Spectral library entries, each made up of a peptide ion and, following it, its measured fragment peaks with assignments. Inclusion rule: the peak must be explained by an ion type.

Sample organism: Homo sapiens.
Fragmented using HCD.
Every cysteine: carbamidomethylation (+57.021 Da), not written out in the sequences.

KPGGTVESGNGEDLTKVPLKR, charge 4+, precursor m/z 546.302
145.061 / 43 <internal-SG>
175.119 / 283 <y1>
200.139 / 101 <y3-NH3²⁺>
201.125 / 38 <internal-TV>
229.118 / 75 <internal-VE>
230.151 / 43 <internal-TK>
313.151 / 51 <internal-PGGT>
412.219 / 110 <internal-PGGTV>
423.235 / 101 <b5-H2O>
441.247 / 503 <b5>
513.352 / 739 <y4>
522.305 / 125 <b6-H2O>
535.340 / 118 <y9²⁺>
540.315 / 1000 <b6>
542.049 / 47 <parent-NH3⁴⁺>
599.862 / 90 <y10²⁺>
612.421 / 157 <y5>
628.377 / 200 <y11²⁺>
651.353 / 72 <b7-H2O>
669.358 / 698 <b7>
685.400 / 157 <y12²⁺>
705.397 / 49 <y13-NH3²⁺>
713.907 / 158 <y13²⁺>
714.411 / 176 <y13²⁺ isotope>
740.515 / 78 <y6>
748.906 / 122 <y14-NH3²⁺>
756.386 / 96 <b8>
757.417 / 290 <y14²⁺>
813.420 / 212 <b9>
841.565 / 115 <y7>
927.462 / 38 <b10>
Reliability: 99%

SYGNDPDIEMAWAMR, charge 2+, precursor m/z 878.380
136.076 / 104 <imm Y>
172.072 / 49 <internal-GN>
175.119 / 88 <y1>
185.093 / 14 <internal-DP-CO>
213.088 / 89 <internal-DP>
221.093 / 13 <internal-YG>
223.108 / 605 <a2>
230.078 / 16 <internal-ND>
251.103 / 221 <b2>
287.100 / 95 <internal-GND>
290.113 / 13 <b3-H2O>
306.160 / 67 <y2>
308.126 / 64 <b3>
326.173 / 46 <internal-PDI>
328.115 / 40 <internal-DPD>
335.135 / 33 <internal-YGN>
377.198 / 162 <y3>
405.143 / 14 <b4-NH3>
422.169 / 31 <b4>
450.164 / 69 <internal-YGND>
455.215 / 44 <internal-PDIE>
519.184 / 39 <b5-H2O>
520.169 / 60 <b5-NH3>
537.197 / 174 <b5>
563.278 / 181 <y4>
586.255 / 12 <internal-PDIEM>
601.284 / 12 <y10-H2O²⁺>
610.285 / 136 <y10²⁺>
634.316 / 180 <y5>
657.295 / 15 <internal-PDIEMA>
732.256 / 14 <b7-NH3>
765.356 / 279 <y6>
862.362 / 16 <b8>
876.387 / 31 <y7-H2O>
894.399 / 422 <y7>
1007.483 / 226 <y8>
1122.504 / 133 <y9>
1202.532 / 13 <y10-NH3>
1219.564 / 1000 <y10>
1334.592 / 134 <y11>
1448.632 / 29 <y12>
1488.623 / 16 <y13-NH3>
1505.655 / 76 <y13>
Reliability: 99%

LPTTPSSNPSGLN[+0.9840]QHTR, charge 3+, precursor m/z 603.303
110.072 / 483 <imm H>
112.087 / 98 <imm R-NH3>
143.118 / 100 <internal-GL-CO>
157.097 / 226 <internal-PS-CO>
171.113 / 235 <internal-GL>
175.119 / 530 <y1>
181.098 / 294 <internal-PT-H2O>
183.150 / 338 <a2>
185.093 / 444 <internal-PS>
199.108 / 263 <internal-PT>
211.145 / 183 <b2>
212.103 / 74 <internal-NP>
262.141 / 82 <y4-H2O²⁺>
276.167 / 201 <y2>
386.168 / 113 <internal-PSSN>
395.229 / 78 <b4-H2O>
413.227 / 84 <y3>
413.713 / 180 <y7²⁺>
505.755 / 744 <y9²⁺>
541.286 / 407 <y4>
656.312 / 613 <y5>
689.824 / 274 <y13-NH3²⁺>
698.336 / 790 <y13²⁺>
769.395 / 276 <y6>
781.370 / 71 <b8-NH3>
798.399 / 285 <b8>
826.418 / 866 <y7>
913.454 / 495 <y8>
992.493 / 103 <y9-H2O>
993.474 / 385 <y9-NH3>
1010.506 / 1000 <y9>
1124.538 / 70 <y10>
Reliability: 98%

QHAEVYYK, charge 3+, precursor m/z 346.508
110.072 / 74 <imm H>
129.103 / 317 <y1-H2O>
130.087 / 268 <y1-NH3>
136.076 / 1000 <imm Y>
147.113 / 453 <y1>
201.087 / 21 <internal-AE>
225.093 / 25 <b4-NH3²⁺>
235.145 / 26 <internal-VY-CO>
237.124 / 51 <y3²⁺>
248.115 / 133 <b2-H2O>
249.099 / 625 <b2-NH3>
263.140 / 20 <internal-VY>
266.126 / 73 <b2>
292.166 / 59 <y2-H2O>
299.140 / 239 <internal-YY-CO>
310.177 / 530 <y2>
319.153 / 79 <b3-H2O>
320.136 / 408 <b3-NH3>
327.134 / 52 <internal-YY>
337.161 / 97 <b3>
338.147 / 58 <internal-HAE>
448.194 / 229 <b4-H2O>
449.179 / 637 <b4-NH3>
466.207 / 156 <b4>
473.241 / 524 <y3>
547.265 / 51 <b5-H2O>
548.251 / 253 <b5-NH3>
565.276 / 78 <b5>
572.310 / 60 <y4>
701.349 / 24 <y5>
772.385 / 65 <y6>
Reliability: 99%